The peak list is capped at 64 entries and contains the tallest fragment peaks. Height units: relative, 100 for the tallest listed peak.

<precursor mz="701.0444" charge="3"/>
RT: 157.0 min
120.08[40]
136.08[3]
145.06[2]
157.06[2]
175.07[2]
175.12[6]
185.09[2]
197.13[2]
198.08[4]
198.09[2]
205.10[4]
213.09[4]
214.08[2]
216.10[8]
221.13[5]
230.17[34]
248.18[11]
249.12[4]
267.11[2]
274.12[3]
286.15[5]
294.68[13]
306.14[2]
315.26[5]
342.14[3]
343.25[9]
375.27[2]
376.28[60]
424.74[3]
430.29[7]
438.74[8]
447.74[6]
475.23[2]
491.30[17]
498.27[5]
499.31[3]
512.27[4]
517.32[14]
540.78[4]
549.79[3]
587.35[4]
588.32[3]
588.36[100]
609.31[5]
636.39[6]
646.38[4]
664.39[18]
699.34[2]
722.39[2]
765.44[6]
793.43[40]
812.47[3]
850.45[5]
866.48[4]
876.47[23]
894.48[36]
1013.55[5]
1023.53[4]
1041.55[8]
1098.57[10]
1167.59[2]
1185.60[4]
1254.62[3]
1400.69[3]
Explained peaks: y1 +K(+229.16) (376.28) | y2 +D (491.30) | y3 +P (588.36) | y3^2 (294.68) | b1 +(+229.16)-I (343.25) | b2 +S (430.29) | b3 +S (517.32) | b4 +F (664.39) | b5 +E (793.43) | b6 +T (894.48) | b7 +F (1041.55) | b8 +G (1098.57) | b9 +S (1185.60) | b11 +SQ (1400.69) | y5-17 (812.47) | b3-18 (499.31) | b4-18 (646.38) | b6-18 (876.47) | b7-18 (1023.53) | b9-18 (1167.59) | b10-18 (1254.62) | a1 (315.26) | a4 (636.39) | a5 (765.44) | a6 (866.48) | a7 (1013.55) | internal-GS (145.06) | internal-SS-18 (157.06) | internal-SS (175.07) | internal-PD-28 (185.09) | internal-SQ-18 (198.09) | internal-FG (205.10) | internal-PD (213.09) | internal-SQ (216.10) | internal-TF-28 (221.13) | internal-TF (249.12) | internal-TFG (306.14) | Imm-F (120.08) | tag ion (230.17)
Proposed peptides:
#1 (+229.16)-ISSFETFGSSQLPDK(+229.16), confident, 99%
PTMs: a TMT 6/10/11-plex tag on the N-terminus and a TMT 6/10/11-plex tag on K15
Molecular formula: C89[13C]8H151N19[15N]2O30
Calculated monoisotopic mass: 2100.1145 Da
Intensity explained: 84%
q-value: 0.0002
From protein: Pro-interleukin-16 (IL16, Q14005)
Protein positions: 843-857
Neutral mass: 2100.111 Da

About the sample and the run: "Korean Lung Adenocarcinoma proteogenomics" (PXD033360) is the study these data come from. Organism of origin: Homo sapiens. Sample conditions: material: lung tissue; clinical group: never-smoker lung adenocarcinoma without EGFR or ALK alteration; extract: tryptic peptides, high-pH reversed-phase fraction, global proteome; fraction: 4. Protein digestion was performed with trypsin. Recorded with HCD fragmentation (instrument: Q Exactive).